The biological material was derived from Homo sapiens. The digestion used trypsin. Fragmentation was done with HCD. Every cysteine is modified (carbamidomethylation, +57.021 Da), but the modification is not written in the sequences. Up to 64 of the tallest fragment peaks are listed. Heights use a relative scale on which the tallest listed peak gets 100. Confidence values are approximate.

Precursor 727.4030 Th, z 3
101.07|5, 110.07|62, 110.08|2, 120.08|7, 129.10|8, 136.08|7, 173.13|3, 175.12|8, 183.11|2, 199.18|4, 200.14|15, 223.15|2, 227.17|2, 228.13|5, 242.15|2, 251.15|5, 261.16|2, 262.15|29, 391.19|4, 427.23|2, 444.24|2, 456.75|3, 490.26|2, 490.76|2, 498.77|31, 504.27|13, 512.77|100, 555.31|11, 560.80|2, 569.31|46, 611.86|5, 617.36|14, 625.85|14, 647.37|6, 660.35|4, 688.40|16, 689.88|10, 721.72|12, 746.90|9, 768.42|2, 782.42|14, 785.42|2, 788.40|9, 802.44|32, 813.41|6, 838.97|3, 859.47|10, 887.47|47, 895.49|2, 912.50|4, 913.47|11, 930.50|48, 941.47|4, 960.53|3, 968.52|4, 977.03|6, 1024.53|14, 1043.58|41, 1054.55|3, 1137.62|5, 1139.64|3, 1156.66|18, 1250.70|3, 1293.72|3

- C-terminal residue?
  Arginine (R)

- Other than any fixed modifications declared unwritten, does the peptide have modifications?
  No modifications to list.

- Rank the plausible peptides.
  NIFREQVHLIQNAIIESR
Probability: 99%

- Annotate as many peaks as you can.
  101.07 [imm Q], 110.07 [imm H], 120.08 [imm F], 175.12 [y1], 199.18 [internal-LI-CO], 200.14 [a2], 223.15 [internal-HL-CO], 227.17 [internal-LI], 228.13 [b2], 242.15 [internal-IQ], 251.15 [internal-HL], 261.16 [internal-IF], 262.15 [y2], 391.19 [y3], 427.23 [internal-IQNA], 444.24 [b7(2+)], 456.75 [y8-H2O(2+)], 504.27 [y4], 512.77 [b8(2+)], 560.80 [b9-NH3(2+)], 569.31 [b9(2+)], 617.36 [y5], 625.85 [b10(2+)], 647.37 [y11(2+)], 660.35 [b5], 688.40 [y6], 689.88 [b11(2+)], 721.72 [precursor-NH3(3+)], 746.90 [b12(2+)], 782.42 [b13(2+)], 785.42 [y7-NH3], 788.40 [b6], 802.44 [y7], 838.97 [b14(2+)], 859.47 [a7], 887.47 [b7], 913.47 [y8-NH3], 930.50 [y8], 968.52 [y16-NH3(2+)], 977.03 [y16(2+)], 1024.53 [b8], 1043.58 [y9], 1137.62 [b9], 1139.64 [y10-NH3], 1156.66 [y10], 1250.70 [b10], 1293.72 [y11]